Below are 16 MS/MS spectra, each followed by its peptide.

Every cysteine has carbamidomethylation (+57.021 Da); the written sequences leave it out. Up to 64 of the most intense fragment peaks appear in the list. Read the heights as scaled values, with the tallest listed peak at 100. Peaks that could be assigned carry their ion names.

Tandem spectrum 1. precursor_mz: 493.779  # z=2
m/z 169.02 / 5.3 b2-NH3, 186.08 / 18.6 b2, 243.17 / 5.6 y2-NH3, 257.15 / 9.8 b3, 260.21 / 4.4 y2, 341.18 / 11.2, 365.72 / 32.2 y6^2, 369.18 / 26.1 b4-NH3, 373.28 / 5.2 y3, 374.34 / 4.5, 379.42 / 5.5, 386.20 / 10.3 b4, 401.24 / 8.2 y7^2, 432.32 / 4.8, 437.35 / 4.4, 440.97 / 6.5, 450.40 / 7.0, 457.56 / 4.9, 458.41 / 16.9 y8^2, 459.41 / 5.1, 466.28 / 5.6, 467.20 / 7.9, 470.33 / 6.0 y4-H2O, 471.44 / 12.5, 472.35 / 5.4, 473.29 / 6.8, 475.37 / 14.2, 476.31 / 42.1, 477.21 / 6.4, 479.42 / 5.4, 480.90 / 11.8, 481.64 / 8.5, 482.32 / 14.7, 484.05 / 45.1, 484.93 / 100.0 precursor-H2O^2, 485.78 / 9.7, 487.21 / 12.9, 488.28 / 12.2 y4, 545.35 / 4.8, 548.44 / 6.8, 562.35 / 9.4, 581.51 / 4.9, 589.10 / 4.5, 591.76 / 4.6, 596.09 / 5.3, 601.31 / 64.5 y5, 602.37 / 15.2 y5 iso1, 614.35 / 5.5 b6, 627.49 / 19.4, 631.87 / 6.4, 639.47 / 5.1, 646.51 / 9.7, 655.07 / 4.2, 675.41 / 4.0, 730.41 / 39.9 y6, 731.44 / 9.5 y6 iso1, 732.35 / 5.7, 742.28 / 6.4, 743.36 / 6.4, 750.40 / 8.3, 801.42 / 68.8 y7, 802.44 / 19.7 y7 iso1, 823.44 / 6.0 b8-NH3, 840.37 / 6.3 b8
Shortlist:
* ANAEIDLLK, probability 0.99
Mods: none | Monoisotopic mass: 985.5444 Da | Share of listed intensity explained: 57% | Observed mass: 985.543 Da | Residues the ladder does not order: none

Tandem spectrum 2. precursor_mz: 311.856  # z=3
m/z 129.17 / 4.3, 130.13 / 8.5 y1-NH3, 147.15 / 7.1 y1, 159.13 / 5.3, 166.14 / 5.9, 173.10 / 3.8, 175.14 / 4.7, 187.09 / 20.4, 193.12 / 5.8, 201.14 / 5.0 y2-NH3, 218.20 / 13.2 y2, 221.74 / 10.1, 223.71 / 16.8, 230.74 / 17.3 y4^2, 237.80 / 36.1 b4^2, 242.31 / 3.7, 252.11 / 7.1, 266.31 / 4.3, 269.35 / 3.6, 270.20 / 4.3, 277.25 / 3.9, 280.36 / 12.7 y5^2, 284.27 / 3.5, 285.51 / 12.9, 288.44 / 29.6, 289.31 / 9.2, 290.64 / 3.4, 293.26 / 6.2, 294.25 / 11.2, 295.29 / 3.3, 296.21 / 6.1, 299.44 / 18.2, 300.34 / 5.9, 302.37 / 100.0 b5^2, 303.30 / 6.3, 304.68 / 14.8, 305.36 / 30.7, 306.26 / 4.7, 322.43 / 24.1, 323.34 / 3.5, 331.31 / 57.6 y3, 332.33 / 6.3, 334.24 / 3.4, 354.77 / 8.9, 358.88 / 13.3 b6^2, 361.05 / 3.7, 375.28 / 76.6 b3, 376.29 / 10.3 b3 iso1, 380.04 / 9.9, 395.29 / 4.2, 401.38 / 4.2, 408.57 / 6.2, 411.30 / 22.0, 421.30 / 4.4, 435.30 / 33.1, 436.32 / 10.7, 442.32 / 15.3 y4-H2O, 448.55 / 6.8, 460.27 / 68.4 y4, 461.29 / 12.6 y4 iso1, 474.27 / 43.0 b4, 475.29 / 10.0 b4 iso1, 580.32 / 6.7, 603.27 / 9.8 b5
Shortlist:
* RFAVELAK, probability 0.99
Mods: none | Monoisotopic mass: 932.5444 Da | Share of listed intensity explained: 55% | Observed mass: 932.546 Da | Residues the ladder does not order: R1-A3

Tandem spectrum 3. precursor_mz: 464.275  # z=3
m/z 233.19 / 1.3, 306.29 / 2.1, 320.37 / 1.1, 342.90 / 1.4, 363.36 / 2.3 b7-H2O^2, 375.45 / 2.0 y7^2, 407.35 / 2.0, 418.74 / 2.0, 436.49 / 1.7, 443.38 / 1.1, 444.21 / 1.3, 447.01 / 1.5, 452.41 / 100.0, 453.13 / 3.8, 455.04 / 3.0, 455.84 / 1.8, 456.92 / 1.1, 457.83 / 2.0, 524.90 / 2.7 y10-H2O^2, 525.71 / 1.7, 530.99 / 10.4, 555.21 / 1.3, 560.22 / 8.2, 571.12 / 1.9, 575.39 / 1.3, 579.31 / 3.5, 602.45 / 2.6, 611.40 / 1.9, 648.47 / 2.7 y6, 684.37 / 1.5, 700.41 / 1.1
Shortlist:
* KPVMVSTGALIFK, probability 0.90
Mods: none | Monoisotopic mass: 1389.8054 Da | Share of listed intensity explained: 6% | Observed mass: 1389.803 Da | Residues the ladder does not order: K1-S6, G8-K13

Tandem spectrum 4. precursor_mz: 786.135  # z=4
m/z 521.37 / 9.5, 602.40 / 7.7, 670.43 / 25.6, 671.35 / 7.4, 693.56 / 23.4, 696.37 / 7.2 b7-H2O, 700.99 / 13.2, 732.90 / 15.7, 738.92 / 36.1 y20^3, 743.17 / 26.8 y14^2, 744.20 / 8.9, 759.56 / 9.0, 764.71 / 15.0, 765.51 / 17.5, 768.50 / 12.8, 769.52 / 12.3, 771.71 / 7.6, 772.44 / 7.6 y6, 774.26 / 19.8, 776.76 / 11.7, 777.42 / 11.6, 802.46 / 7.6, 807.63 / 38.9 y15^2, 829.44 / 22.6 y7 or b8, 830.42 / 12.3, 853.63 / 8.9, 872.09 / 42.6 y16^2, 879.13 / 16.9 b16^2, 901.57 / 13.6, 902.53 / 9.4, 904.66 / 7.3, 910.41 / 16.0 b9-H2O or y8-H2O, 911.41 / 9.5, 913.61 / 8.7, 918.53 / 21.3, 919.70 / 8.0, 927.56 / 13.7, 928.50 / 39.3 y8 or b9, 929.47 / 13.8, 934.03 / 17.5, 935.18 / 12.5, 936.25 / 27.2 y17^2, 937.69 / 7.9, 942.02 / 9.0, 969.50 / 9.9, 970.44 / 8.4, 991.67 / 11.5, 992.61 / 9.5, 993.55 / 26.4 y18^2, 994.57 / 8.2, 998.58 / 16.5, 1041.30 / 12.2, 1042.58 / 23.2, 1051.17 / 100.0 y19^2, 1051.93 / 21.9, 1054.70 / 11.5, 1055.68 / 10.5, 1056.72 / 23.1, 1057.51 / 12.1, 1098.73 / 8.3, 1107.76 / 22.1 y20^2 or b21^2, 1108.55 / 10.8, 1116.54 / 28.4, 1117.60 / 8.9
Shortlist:
* LGTAEIEDVLDDQEEVAESAVVGYPHDIK, probability 0.90
Mods: none | Monoisotopic mass: 3140.5037 Da | Share of listed intensity explained: 40% | Observed mass: 3140.511 Da | Residues the ladder does not order: L1-V9, A17-G23, Y24-K29

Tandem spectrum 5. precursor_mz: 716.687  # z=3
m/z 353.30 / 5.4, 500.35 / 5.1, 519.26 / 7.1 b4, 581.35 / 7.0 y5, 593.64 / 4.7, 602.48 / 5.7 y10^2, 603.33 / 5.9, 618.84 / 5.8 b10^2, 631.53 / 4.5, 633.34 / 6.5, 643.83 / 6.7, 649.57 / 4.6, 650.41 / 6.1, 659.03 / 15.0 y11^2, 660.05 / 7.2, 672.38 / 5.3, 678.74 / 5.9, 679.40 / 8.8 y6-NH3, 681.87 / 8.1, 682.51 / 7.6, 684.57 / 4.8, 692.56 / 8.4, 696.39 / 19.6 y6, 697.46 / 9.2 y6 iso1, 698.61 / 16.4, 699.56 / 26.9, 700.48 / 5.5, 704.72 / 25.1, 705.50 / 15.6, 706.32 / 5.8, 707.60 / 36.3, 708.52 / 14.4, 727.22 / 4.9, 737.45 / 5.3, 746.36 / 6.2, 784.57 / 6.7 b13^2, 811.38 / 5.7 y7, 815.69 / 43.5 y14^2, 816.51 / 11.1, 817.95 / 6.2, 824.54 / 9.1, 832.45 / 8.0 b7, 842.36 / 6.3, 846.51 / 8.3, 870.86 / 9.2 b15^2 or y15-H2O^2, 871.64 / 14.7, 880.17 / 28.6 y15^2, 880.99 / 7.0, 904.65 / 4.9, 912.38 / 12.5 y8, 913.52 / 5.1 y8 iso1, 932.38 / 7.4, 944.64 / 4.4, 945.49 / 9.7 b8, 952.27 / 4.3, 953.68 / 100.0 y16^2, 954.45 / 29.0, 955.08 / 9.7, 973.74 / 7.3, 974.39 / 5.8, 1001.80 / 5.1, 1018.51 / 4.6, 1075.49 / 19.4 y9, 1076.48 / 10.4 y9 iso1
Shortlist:
* NKFEPSELKYTDDATVYK, probability 0.99
Mods: none | Monoisotopic mass: 2147.0423 Da | Share of listed intensity explained: 45% | Observed mass: 2147.039 Da | Residues the ladder does not order: N1-K2, P5-E7, A14-K18

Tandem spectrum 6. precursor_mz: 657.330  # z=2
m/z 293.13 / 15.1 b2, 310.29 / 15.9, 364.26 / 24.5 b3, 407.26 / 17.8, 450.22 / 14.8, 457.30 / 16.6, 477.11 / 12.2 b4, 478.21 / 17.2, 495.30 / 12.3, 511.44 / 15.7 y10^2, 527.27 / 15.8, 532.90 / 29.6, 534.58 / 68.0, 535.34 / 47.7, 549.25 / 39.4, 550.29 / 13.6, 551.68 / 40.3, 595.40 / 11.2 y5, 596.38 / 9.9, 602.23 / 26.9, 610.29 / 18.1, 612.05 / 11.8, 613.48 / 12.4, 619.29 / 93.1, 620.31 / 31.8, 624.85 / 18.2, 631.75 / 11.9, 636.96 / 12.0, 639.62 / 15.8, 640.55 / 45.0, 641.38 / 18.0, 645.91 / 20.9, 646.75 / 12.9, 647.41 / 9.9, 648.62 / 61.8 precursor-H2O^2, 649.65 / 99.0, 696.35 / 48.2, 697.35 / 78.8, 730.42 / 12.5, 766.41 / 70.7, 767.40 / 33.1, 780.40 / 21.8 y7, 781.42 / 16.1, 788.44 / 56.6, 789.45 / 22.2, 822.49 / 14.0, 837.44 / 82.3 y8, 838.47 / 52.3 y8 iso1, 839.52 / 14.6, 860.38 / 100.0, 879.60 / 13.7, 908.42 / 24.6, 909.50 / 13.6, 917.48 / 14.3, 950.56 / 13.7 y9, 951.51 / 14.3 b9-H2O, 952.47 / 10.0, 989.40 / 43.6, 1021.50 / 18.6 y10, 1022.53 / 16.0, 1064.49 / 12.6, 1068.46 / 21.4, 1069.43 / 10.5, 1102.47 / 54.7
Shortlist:
* YEALGGQYSGLR, probability 0.90
Mods: none | Monoisotopic mass: 1312.6412 Da | Share of listed intensity explained: 18% | Observed mass: 1312.645 Da | Residues the ladder does not order: Y1-E2, G6-Q7, Y8-R12

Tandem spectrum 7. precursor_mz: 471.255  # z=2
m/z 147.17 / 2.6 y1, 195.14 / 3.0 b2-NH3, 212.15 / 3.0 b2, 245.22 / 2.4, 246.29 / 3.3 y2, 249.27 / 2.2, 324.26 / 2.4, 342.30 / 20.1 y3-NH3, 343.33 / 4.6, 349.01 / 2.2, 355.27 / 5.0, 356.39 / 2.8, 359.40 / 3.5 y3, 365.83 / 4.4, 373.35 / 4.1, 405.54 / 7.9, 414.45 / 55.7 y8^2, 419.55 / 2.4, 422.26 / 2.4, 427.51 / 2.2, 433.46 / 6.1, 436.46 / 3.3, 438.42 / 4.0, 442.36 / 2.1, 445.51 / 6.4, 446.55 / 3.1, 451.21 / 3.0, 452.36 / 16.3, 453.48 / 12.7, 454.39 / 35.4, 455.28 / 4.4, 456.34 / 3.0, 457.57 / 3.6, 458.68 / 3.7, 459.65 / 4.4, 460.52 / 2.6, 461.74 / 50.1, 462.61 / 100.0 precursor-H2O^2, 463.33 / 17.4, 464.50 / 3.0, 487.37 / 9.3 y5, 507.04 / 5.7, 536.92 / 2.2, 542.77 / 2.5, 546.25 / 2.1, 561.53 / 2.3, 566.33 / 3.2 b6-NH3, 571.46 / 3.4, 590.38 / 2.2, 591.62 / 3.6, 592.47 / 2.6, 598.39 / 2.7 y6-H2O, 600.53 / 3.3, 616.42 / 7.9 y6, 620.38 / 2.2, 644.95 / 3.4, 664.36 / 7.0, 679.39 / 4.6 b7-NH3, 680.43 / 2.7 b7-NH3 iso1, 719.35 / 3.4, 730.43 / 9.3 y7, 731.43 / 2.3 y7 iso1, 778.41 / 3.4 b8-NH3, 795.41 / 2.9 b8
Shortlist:
* NPNEGALVK, probability 0.99
Mods: none | Monoisotopic mass: 940.4978 Da | Share of listed intensity explained: 47% | Observed mass: 940.495 Da | Residues the ladder does not order: G5-A6

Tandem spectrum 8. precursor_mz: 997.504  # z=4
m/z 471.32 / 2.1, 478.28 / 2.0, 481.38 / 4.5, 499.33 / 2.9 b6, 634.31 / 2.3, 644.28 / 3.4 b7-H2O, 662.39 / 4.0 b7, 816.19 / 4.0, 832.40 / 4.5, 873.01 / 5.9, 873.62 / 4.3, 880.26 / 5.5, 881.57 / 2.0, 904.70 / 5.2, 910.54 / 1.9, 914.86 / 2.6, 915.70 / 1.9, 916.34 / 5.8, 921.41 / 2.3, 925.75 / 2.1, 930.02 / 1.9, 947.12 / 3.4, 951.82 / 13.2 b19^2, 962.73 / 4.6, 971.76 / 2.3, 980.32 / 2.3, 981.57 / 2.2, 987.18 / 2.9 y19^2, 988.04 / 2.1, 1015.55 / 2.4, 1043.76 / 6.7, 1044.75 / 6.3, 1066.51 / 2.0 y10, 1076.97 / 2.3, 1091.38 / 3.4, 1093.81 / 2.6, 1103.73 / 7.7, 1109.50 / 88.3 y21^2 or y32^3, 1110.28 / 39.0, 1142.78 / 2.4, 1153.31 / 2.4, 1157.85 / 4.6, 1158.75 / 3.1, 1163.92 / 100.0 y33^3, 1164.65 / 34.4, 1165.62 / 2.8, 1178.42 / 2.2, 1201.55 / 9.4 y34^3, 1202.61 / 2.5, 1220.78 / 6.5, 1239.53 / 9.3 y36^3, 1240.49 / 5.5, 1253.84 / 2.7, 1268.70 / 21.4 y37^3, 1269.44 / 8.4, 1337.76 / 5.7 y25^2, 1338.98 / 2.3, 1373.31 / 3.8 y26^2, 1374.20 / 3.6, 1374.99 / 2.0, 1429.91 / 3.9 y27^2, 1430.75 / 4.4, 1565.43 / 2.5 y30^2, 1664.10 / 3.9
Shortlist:
* ALSGGIYPVSAILANDEVMLTIKPGEHGSTYGGNPLGCK, probability 0.90
Mods: only the fixed ones | Monoisotopic mass: 3985.9918 Da | Share of listed intensity explained: 53% | Observed mass: 3985.987 Da | Residues the ladder does not order: A1-L2, P8-V9, S10-I12, N15-M19, T21-S29, T30-K39

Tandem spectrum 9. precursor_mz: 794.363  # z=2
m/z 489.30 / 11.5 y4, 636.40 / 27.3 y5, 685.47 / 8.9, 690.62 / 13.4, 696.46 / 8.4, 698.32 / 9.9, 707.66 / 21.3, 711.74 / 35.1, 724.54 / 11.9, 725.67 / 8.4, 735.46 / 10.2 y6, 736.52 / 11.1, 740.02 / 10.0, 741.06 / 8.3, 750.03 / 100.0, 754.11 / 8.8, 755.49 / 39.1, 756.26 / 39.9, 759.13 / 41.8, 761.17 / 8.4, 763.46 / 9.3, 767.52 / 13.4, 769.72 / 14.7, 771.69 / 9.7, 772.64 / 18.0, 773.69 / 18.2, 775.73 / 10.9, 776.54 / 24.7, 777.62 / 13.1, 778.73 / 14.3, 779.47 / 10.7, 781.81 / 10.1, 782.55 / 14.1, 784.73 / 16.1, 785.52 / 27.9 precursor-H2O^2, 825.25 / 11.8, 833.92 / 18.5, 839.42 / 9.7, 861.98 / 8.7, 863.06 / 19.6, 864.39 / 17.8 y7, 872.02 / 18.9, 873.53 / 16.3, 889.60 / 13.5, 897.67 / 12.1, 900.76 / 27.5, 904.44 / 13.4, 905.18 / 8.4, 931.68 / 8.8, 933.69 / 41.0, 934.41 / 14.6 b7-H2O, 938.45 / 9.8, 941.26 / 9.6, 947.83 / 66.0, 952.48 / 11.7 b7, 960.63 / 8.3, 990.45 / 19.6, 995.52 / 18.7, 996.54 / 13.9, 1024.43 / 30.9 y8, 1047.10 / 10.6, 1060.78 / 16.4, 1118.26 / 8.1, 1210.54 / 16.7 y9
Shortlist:
* FTEWCEVFDQVK, probability 0.90
Mods: only the fixed ones | Monoisotopic mass: 1586.7075 Da | Share of listed intensity explained: 15% | Observed mass: 1586.711 Da | Residues the ladder does not order: F1-E3, D9-K12

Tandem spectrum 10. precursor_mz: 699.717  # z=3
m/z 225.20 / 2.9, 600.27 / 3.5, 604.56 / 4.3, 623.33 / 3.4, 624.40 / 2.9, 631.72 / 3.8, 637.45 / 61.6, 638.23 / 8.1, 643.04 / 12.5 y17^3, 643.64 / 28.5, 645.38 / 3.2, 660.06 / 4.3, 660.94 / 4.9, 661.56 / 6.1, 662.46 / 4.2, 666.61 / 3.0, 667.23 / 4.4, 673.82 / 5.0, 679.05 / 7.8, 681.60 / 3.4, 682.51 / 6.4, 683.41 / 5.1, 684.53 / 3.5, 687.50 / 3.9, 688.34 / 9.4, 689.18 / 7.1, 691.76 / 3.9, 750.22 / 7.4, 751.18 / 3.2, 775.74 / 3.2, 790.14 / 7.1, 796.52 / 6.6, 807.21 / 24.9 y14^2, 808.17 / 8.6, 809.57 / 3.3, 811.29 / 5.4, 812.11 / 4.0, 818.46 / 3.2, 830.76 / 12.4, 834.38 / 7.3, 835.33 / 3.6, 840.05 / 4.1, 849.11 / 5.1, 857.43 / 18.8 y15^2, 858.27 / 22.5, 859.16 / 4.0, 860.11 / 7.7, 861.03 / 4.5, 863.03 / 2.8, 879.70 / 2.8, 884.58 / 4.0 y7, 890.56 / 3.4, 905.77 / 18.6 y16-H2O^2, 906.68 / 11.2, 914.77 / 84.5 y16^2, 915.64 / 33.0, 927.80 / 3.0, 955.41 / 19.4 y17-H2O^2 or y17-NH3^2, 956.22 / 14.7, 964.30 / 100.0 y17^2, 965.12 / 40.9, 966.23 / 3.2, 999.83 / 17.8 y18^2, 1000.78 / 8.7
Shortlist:
* VAVNTNVSDLAEFLQHVIK, probability 0.90
Mods: none | Monoisotopic mass: 2096.1266 Da | Share of listed intensity explained: 40% | Observed mass: 2096.129 Da | Residues the ladder does not order: N6-E12, F13-K19

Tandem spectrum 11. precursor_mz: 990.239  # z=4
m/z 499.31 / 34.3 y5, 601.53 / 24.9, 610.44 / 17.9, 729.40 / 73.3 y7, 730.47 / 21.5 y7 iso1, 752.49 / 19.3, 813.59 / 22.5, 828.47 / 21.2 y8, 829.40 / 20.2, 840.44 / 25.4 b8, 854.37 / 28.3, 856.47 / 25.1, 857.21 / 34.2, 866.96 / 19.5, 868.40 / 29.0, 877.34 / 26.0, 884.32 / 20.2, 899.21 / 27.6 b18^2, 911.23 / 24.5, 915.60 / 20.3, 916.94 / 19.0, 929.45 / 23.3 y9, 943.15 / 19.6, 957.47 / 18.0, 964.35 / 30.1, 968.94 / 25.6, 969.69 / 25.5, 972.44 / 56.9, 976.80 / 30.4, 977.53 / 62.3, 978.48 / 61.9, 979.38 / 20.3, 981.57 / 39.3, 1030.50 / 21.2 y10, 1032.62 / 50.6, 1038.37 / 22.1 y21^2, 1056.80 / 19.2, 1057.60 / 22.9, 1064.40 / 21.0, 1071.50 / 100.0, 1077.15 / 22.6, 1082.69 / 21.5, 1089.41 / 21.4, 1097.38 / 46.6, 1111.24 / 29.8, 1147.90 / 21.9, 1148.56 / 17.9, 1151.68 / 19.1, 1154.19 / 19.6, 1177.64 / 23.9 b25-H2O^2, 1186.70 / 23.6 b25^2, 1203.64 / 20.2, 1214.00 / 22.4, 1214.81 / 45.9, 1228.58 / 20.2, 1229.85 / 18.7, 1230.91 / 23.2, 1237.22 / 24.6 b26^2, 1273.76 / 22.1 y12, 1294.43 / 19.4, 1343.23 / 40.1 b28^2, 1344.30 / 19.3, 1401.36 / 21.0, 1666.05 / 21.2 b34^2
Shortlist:
* EKPDATPTPSVESVASEASSAASTATLVNETTVTEPSPAK, probability 0.90
Mods: none | Monoisotopic mass: 3956.9226 Da | Share of listed intensity explained: 24% | Observed mass: 3956.927 Da | Residues the ladder does not order: E1-T8, P9-A18, S20-A25, L27-V28, N29-E30, P36-K40

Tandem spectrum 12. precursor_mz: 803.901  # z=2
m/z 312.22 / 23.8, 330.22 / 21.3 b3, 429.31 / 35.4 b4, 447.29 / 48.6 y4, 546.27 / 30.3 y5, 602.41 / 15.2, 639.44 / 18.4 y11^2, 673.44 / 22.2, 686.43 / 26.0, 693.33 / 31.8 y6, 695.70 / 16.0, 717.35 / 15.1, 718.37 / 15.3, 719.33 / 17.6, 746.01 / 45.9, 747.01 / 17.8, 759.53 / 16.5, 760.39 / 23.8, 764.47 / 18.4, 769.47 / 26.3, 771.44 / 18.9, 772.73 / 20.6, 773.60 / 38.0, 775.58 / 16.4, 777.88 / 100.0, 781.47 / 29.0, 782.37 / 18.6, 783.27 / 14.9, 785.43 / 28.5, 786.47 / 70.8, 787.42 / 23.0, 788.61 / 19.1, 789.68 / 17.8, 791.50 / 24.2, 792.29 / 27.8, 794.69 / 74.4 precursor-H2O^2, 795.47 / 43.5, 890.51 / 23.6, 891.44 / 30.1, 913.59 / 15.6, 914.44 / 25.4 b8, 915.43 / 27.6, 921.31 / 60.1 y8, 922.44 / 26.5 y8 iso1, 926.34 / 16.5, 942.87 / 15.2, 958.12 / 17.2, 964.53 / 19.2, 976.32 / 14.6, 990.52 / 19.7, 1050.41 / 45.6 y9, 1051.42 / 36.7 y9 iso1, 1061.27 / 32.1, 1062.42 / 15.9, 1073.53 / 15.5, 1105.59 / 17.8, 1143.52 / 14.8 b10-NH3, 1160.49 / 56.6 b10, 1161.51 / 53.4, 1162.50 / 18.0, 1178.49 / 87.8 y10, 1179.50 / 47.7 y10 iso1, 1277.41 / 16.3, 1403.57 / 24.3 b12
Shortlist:
* DTLVQELDFVNEGK, probability 0.99
Mods: none | Monoisotopic mass: 1605.7886 Da | Share of listed intensity explained: 37% | Observed mass: 1605.787 Da | Residues the ladder does not order: D1-L3, L7-D8, N11-E12, G13-K14

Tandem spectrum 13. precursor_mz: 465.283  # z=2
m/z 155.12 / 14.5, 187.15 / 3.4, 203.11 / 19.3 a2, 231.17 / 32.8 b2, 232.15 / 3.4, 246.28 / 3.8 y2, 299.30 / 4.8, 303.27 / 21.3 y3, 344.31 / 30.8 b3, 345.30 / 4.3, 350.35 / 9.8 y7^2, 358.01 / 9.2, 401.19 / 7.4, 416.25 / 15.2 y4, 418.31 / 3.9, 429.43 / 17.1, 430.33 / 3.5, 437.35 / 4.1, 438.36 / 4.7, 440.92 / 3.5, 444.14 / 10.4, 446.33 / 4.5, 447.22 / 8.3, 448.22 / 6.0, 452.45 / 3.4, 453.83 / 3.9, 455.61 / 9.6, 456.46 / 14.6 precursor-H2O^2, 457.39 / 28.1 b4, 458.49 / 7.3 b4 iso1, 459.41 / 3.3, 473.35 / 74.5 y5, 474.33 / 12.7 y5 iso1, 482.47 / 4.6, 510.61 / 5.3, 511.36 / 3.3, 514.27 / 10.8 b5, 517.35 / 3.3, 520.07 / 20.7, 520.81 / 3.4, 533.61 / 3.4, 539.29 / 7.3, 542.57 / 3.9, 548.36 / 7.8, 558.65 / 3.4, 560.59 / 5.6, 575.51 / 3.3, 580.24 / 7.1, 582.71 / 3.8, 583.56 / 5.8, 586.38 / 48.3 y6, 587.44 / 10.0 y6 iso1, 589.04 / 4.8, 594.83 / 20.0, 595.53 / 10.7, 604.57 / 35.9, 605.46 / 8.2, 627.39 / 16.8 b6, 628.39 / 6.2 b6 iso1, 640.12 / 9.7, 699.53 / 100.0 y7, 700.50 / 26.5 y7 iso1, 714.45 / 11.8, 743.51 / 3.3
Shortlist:
* VMLIGLGAR, probability 0.99
Mods: none | Monoisotopic mass: 928.5528 Da | Share of listed intensity explained: 60% | Observed mass: 928.551 Da | Residues the ladder does not order: V1-M2, A8-R9

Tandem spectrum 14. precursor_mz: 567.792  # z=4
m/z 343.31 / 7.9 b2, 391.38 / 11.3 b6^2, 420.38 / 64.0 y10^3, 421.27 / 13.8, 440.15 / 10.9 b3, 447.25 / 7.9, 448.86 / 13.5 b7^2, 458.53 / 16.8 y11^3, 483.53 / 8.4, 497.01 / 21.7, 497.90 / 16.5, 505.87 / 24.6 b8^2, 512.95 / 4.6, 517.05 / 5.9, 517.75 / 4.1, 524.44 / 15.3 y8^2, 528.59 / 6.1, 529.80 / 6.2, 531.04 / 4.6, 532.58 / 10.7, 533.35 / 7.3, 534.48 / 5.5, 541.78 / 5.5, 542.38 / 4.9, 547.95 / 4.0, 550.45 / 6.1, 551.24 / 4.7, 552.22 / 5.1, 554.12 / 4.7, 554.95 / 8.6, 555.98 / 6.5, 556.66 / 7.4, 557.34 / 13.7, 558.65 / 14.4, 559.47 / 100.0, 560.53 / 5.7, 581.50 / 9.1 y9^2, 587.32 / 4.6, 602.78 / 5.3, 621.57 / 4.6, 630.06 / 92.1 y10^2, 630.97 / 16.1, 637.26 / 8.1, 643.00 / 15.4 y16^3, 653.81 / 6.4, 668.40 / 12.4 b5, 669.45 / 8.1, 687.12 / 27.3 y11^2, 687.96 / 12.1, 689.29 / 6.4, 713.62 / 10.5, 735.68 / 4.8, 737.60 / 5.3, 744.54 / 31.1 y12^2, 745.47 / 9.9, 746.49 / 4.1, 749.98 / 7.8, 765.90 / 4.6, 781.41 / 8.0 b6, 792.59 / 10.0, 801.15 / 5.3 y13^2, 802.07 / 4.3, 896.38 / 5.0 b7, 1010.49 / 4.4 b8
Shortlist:
* WRPPMIDNPNYQGIWKPR, probability 0.90
Mods: none | Monoisotopic mass: 2267.1422 Da | Share of listed intensity explained: 46% | Observed mass: 2267.139 Da | Residues the ladder does not order: W1-R2, P4-M5, Y11-R18

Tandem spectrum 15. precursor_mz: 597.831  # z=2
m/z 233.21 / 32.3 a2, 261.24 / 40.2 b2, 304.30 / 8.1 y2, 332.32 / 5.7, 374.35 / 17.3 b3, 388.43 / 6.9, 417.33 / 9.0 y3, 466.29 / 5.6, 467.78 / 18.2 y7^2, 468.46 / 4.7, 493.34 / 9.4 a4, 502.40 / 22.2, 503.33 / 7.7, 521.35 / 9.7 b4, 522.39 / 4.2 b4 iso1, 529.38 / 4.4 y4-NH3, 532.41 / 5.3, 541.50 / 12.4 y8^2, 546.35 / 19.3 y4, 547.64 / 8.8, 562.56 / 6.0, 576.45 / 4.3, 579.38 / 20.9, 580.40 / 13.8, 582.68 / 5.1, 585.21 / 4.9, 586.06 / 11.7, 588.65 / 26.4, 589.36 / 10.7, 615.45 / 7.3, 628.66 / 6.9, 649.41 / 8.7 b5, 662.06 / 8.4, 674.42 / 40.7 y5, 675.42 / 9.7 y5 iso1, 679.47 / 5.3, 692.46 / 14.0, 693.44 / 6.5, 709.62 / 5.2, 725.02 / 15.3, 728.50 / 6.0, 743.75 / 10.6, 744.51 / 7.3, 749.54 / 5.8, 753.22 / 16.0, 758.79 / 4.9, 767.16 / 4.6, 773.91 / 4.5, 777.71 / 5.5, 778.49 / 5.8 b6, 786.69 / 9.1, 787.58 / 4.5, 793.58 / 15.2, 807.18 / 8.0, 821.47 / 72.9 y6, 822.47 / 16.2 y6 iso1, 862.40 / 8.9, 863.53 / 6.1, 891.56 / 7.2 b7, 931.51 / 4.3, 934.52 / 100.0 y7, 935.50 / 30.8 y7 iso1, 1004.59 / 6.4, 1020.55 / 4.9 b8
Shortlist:
* LFLFQELER, probability 0.99
Mods: none | Monoisotopic mass: 1193.6445 Da | Share of listed intensity explained: 57% | Observed mass: 1193.647 Da | Residues the ladder does not order: none

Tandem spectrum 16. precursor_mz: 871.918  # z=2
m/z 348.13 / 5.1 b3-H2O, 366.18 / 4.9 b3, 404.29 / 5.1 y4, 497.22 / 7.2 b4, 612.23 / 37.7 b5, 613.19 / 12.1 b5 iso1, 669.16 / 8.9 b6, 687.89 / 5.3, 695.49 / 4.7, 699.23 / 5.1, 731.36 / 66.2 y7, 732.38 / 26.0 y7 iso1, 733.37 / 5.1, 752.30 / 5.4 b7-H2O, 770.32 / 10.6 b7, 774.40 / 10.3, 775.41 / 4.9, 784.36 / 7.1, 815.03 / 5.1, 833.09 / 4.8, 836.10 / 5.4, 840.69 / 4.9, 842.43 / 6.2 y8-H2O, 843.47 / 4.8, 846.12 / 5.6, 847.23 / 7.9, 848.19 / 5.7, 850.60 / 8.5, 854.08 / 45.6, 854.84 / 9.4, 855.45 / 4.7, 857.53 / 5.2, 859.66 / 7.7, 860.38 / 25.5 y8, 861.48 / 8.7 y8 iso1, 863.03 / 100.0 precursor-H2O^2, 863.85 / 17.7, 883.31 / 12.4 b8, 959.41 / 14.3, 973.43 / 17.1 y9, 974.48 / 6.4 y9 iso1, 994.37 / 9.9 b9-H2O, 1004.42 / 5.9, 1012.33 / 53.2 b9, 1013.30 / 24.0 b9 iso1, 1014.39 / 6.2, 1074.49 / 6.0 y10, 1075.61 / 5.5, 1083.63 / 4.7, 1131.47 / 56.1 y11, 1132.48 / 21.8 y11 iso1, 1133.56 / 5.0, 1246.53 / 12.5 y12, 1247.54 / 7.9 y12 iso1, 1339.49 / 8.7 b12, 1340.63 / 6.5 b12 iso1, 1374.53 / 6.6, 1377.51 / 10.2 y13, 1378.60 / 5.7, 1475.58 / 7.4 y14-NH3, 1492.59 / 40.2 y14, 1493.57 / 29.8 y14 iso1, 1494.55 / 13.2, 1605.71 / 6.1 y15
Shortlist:
* HLDMDGTLEPTEGTVK, probability 0.99
Mods: none | Monoisotopic mass: 1741.8193 Da | Share of listed intensity explained: 72% | Observed mass: 1741.821 Da | Residues the ladder does not order: P10-E12, G13-K16

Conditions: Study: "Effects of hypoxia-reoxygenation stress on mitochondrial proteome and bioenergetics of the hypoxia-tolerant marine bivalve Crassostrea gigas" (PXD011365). Taxon: Magallana gigas. Proteins were digested with trypsin. MS2 resolution: low (0.5 m/z tolerance).